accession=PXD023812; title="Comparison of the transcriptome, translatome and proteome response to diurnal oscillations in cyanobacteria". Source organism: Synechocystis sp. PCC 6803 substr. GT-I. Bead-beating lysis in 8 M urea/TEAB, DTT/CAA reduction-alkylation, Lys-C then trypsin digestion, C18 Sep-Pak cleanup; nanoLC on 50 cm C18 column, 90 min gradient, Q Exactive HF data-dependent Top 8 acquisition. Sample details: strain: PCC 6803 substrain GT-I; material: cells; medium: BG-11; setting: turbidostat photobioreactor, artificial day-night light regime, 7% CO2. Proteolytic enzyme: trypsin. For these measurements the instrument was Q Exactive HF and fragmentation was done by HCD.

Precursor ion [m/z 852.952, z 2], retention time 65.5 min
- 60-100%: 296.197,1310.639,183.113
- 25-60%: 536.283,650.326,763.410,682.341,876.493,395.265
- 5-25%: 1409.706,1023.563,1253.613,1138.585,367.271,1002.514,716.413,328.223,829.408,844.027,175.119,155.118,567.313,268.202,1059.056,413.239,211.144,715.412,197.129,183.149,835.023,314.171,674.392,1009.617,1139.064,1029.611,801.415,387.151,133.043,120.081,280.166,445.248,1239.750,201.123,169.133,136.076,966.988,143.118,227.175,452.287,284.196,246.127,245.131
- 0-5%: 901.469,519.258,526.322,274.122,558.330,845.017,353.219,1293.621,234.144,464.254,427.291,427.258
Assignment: [Delta:H(2)C(2)]-VGLVGDDFIINPTYR
Posterior probability: 0.90
Modifications: an acetaldehyde adduct on the N-terminus
Matched intensity: 73%
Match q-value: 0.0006
Protein's organism: Synechocystis sp.
Neutral mass: 1703.889 Da
Order not fixed by the main ion series: V1-G2, P12-Y14
Fragment matches:
ion	m/z
y1+	175.12
y4+	536.28
y5+	650.33
y6+	763.41
y7+	876.49
y8+	1023.56
y9+	1138.59
y10+	1253.61
y11+	1310.64
y12+	1409.71
b2+	183.11
b3+	296.20
b4+	395.27
b5+	452.29
b6+	567.31
b7+	682.34
b8+	829.41
y4-NH3+	519.26
y11-NH3+	1293.62
a2+	155.12
a3+	268.20
a4+	367.27
a8+	801.42
internal II	227.18
internal VGDD	387.15
imm(F)	120.08
imm(Y)	136.08